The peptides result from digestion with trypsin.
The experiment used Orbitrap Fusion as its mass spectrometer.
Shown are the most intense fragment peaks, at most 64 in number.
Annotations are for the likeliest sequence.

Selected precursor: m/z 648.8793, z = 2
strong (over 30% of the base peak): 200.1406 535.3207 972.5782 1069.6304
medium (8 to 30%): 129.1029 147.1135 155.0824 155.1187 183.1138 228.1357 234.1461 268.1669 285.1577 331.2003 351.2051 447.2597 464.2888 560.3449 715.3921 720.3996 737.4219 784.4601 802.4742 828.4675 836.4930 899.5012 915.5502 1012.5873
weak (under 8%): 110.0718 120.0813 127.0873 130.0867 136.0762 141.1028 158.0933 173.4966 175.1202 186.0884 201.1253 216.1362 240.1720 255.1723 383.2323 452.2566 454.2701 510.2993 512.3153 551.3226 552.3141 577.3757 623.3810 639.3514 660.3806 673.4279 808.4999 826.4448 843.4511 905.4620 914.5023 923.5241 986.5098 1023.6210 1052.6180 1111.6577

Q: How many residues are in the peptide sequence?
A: 12 residues.

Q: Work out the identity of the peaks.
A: 127.09 (internal-PG-CO); 129.10 (y1-H2O); 130.09 (y1-NH3); 147.11 (y1); 155.08 (internal-PG); 200.14 (a2); 216.14 (y2-H2O); 228.14 (b2); 234.15 (y2); 268.17 (internal-IPG); 447.26 (y4); 535.32 (y10++); 560.34 (y5); 623.38 (internal-PGIT(fo)LL); 673.43 (y6); 720.40 (b7-NH3); 737.42 (b7); 784.46 (y7-H2O); 802.47 (y7); 915.55 (y8); 972.58 (y9); 1069.63 (y10)

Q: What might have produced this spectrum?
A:
1. NIPGIT(fo)LLNVSK 90%

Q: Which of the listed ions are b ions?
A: b2 and b7.